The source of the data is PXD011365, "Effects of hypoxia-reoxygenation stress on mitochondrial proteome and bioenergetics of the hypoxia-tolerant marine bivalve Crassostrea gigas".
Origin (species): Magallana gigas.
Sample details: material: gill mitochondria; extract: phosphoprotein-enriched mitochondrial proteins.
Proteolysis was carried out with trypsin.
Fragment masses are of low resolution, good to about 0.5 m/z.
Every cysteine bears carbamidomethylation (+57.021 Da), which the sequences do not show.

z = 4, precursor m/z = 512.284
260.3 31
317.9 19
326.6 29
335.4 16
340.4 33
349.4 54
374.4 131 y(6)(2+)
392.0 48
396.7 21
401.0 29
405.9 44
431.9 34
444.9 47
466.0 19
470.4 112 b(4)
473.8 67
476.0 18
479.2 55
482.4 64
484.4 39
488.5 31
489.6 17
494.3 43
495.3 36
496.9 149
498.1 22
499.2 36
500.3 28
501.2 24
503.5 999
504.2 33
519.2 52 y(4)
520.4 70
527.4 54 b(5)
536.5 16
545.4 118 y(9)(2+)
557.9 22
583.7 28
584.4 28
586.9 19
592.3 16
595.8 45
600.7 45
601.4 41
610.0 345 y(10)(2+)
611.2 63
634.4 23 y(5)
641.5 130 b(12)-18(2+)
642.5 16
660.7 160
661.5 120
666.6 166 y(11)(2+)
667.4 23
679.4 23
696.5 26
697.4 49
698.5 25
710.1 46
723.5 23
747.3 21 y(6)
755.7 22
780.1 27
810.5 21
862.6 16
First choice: DKILGTSLENLDLDPFKK
Probability correct: 0.99
Modified residues: none
Cleavages seen: 8 of 17
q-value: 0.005
Observed mass: 2045.107 Da